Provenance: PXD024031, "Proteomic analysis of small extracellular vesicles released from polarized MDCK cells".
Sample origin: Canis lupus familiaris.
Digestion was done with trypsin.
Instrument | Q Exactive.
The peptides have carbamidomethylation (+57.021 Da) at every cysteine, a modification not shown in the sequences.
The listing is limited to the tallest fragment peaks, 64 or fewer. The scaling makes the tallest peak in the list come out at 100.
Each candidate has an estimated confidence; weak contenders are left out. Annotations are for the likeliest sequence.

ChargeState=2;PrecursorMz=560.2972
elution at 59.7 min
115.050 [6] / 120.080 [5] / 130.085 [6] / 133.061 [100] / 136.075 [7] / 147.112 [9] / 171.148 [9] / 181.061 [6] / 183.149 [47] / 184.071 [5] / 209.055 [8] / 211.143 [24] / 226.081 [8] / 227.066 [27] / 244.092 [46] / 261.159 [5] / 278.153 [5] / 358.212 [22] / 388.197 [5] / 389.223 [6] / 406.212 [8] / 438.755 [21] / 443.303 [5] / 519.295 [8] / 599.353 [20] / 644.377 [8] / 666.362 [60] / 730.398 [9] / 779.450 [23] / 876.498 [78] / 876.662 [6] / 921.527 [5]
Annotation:
147.11 y1 +K
278.15 y2 +M
406.21 y3 +Q
519.30 y4 +L
666.36 y5 +F
779.45 y6 +I
876.50 y7 +P
438.76 y7^2
244.09 b2 +DQ
130.09 y1-NH3
388.20 y3-H2O
226.08 b2-H2O
227.07 b2-NH3
183.15 internal PI-CO
211.14 internal PI
261.16 internal IF
358.21 internal PIF
599.35 internal PIFLQ
730.40 internal PIFLQM
120.08 F immonium
Suggested sequence: DQPIFLQMK
Probability: 0.99
Elemental formula: C51H82N12O14S
Precursor mass error: +0.4 ppm
Bonds covered: 7 of 8
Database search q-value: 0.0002
Species: Canis lupus
Order taken from the database: D1-Q2